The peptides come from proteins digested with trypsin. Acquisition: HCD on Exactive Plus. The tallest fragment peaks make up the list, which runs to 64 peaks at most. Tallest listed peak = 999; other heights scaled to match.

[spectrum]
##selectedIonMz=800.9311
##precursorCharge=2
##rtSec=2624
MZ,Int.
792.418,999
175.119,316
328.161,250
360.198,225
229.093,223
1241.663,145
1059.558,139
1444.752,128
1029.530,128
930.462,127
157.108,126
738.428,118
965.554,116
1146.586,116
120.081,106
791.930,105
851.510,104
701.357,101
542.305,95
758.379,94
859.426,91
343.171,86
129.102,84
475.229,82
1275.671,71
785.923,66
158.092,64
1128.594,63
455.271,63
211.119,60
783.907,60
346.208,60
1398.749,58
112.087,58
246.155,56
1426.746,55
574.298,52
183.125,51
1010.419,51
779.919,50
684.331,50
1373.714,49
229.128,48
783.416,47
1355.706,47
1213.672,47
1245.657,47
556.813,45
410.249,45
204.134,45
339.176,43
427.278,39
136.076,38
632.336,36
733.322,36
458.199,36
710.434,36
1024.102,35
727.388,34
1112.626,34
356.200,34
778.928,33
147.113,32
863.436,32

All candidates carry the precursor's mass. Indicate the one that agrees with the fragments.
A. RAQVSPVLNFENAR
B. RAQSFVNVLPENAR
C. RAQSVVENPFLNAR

Option A: RAQVSPVLNFENAR. Matched b and y fragment ions: 20 for A, 12 for B and 13 for C.

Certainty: high, 99%
Matched peaks:
112.087	imm R-NH3
120.081	imm F
157.108	y1-H2O
158.092	y1-NH3
175.119	y1
211.119	b2-NH3
229.128	y2-NH3
246.155	y2
339.176	b3-NH3
343.171	y3-NH3
356.200	b3
360.198	y3
427.278	a4
455.271	b4
542.305	b5
556.813	b10++
710.434	a7
733.322	y6-NH3
738.428	b7
791.930	prec-H2O++
792.418	prec-NH3++
851.510	b8
863.436	y7
965.554	b9
1059.558	y9
1112.626	b10
1146.586	y10
1213.672	a11
1241.663	b11
1245.657	y11
1355.706	b12
1373.714	y12
1398.749	a13
1426.746	b13
1444.752	y13